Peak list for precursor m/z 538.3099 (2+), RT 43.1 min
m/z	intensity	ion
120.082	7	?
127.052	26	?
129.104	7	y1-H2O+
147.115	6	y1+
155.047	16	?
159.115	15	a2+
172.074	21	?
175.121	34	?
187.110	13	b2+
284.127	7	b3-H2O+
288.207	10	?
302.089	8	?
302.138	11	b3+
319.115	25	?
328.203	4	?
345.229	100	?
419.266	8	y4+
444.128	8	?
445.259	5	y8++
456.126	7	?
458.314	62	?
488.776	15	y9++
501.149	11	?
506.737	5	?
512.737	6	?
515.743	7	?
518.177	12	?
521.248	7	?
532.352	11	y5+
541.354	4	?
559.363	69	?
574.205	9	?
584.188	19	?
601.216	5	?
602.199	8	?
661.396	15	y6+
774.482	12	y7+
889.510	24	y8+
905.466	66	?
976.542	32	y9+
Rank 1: VSDLELSGKK
Confidence: 0.99
Other possibilities: none in contention
Elemental formula: C46H82N12O17
Theoretical neutral mass: 1074.5921 Da
Precursor mass error: +12.2 ppm
Precursor neutral mass: 1074.605 Da

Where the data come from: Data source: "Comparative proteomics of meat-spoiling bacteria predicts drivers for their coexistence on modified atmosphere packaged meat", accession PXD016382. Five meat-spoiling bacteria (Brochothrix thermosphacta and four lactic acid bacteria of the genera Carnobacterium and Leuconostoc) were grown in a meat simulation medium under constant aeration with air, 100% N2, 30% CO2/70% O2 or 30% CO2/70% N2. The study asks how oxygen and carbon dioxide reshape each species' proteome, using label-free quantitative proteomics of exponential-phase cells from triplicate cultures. Sample conditions: material: bacterial cells; medium: meat simulation medium; time: exponential growth phase. Protein cleavage by trypsin. Which instrument and fragmentation? Q Exactive HF-X and HCD.